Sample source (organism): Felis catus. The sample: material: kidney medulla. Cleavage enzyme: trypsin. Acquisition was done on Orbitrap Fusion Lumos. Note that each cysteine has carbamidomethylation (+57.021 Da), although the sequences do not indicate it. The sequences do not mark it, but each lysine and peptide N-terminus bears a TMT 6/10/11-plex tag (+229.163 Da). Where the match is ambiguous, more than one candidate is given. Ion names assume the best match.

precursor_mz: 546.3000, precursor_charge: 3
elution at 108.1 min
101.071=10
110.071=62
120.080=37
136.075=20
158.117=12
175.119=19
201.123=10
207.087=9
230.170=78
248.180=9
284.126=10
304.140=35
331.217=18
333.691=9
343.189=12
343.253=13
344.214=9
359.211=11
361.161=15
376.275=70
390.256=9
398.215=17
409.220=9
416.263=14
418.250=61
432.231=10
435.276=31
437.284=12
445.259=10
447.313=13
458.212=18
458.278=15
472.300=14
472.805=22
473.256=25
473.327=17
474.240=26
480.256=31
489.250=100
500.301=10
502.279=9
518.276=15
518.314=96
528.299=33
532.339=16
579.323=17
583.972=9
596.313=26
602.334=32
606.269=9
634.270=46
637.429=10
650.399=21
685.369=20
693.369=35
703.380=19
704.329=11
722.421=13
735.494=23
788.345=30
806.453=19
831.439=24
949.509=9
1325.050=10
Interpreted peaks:
489.25 b3
230.17 whole tag
120.08 imm. F
693.37 y6
602.33 b4
480.26 y4
831.44 b6
685.37 b5-H2O
175.12 y1
703.38 b5
806.45 y7
579.32 y5
518.28 y9++
101.07 imm. Q
409.22 y3
Assignment: DGSLTQLNVAFSR
Chance of being right: 0.99
PTMs: only the fixed ones; Formula: C68[13C]4H118N19[15N]O23; Monoisotopic mass: 1635.8783 Da; Precursor error: -0.1 ppm; Matched intensity: 31%; From protein: NADPH--cytochrome P450 reductase (POR, A0ABI7WFJ3); Position in protein: 707-719; Species: Felis catus